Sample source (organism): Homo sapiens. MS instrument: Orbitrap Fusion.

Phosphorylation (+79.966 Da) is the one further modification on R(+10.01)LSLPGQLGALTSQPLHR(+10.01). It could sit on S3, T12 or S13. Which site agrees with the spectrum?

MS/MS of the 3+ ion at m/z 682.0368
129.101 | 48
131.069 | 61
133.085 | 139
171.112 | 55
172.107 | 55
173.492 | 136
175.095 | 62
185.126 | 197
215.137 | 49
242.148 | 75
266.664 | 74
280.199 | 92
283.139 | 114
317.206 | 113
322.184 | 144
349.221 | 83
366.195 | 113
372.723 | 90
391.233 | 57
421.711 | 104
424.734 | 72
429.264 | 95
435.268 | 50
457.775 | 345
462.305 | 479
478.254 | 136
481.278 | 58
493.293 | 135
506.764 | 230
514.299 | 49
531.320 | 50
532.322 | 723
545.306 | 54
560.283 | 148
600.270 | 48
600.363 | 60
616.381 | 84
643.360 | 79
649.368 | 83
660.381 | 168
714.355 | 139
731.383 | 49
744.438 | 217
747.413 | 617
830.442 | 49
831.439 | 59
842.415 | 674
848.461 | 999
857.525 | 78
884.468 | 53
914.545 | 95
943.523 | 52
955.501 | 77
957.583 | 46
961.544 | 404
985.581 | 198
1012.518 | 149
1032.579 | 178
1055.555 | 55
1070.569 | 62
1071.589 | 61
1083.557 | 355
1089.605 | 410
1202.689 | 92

The site is S3: R(+10.01)LS(+79.97)LPGQLGALTSQPLHR(+10.01). On the basis of b7 at 842.415, y7 at 848.461 and y10 at 1089.605, the site that fits is S3, not T12. What is seen for y6 at 747.413, b7 at 842.415 and y7 at 848.461 fits S3 and does not fit S13.

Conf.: confident
What each peak is: 171.112: internal-LG, 185.126: y1, 215.137: internal-LT, 242.148: internal-QL, 266.664: y4²⁺, 280.199: b2, 283.139: internal-PGQ, 322.184: y2, 349.221: b3-H3PO4, 372.723: b7-H3PO4²⁺, 421.711: b7²⁺, 424.734: y7²⁺, 429.264: b8-H3PO4²⁺, 435.268: y3, 457.775: b9-H3PO4²⁺, 462.305: b4-H3PO4, 478.254: b8²⁺, 481.278: y8²⁺, 493.293: b10-H3PO4²⁺, 506.764: b9²⁺, 532.322: y4, 545.306: y10²⁺, 560.283: b4, 600.363: b12-H3PO4²⁺, 616.381: b6-H3PO4, 643.360: y5-NH3, 660.381: y5, 714.355: b6, 744.438: b7-H3PO4, 747.413: y6, 830.442: y7-H2O, 831.439: y7-NH3, 842.415: b7, 848.461: y7, 857.525: b8-H3PO4, 914.545: b9-H3PO4, 943.523: y8-H2O, 955.501: b8, 961.544: y8, 985.581: b10-H3PO4, 1012.518: b9, 1032.579: y9, 1055.555: a10, 1071.589: y10-H2O, 1083.557: b10, 1089.605: y10, 1202.689: y11